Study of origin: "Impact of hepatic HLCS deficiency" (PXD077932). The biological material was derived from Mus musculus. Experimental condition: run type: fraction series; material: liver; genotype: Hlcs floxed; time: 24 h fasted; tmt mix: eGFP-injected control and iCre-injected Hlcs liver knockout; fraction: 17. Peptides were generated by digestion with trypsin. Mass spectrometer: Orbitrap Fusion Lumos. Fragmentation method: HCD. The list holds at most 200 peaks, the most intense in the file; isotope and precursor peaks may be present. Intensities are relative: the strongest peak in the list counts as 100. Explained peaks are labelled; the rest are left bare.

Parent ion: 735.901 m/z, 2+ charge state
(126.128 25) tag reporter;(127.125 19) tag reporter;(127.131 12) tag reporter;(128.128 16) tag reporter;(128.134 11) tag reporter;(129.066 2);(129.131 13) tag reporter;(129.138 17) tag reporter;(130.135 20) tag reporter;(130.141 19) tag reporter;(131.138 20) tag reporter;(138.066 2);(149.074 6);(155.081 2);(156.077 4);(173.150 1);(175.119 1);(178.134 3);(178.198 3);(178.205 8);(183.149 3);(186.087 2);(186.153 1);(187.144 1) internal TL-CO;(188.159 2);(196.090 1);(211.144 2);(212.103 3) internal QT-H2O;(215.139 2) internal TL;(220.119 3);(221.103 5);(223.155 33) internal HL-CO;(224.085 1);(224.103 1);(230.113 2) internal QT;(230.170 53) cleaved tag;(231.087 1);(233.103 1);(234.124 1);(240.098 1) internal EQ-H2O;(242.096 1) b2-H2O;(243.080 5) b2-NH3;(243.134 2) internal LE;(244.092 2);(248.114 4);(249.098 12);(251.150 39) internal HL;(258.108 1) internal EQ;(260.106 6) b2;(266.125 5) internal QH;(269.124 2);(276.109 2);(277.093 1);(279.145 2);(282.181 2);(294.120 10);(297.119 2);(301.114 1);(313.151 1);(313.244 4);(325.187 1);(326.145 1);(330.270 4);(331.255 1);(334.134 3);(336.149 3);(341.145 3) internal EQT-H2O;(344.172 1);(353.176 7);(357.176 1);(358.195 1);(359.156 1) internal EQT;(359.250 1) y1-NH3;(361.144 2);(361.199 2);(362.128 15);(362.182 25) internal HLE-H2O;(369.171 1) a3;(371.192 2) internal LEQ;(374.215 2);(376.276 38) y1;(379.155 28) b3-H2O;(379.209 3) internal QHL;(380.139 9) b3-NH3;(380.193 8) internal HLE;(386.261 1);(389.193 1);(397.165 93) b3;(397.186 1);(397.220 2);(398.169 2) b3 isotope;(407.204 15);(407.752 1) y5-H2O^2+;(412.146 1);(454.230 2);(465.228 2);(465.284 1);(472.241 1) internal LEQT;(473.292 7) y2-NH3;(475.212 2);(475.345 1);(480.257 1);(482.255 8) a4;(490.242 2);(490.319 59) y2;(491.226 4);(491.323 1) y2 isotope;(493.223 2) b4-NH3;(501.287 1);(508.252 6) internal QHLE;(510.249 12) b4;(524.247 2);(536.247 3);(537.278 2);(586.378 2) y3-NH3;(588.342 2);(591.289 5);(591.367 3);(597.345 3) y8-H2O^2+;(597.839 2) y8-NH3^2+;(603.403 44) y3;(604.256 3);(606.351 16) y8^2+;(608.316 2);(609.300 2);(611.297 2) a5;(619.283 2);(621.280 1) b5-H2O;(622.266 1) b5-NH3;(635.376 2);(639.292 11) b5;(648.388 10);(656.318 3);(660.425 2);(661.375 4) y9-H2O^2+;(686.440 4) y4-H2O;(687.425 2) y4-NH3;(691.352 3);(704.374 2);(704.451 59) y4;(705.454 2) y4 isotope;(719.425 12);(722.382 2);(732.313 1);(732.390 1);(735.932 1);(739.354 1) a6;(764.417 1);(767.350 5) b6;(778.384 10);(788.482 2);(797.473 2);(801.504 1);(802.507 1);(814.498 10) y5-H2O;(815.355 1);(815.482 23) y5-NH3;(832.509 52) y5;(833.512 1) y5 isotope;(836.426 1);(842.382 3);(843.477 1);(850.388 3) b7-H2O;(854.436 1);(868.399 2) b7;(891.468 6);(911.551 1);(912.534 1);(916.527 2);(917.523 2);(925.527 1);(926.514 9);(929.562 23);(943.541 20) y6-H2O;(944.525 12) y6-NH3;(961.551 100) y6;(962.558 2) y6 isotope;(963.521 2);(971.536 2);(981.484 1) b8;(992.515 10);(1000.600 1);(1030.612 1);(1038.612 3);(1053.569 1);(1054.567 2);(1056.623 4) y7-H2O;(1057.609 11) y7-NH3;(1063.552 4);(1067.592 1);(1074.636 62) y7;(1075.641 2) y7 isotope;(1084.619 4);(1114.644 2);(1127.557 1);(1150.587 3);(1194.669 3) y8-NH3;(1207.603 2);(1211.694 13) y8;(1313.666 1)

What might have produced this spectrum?
MQHLEQTLNK[TMT6plex] (prob. 0.99)

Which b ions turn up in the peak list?
b2, b3, b4, b5, b6, b7 and b8.

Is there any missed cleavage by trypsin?
No site was missed.

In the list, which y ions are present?
y1, y2, y3, y4, y5, y6, y7 and y8.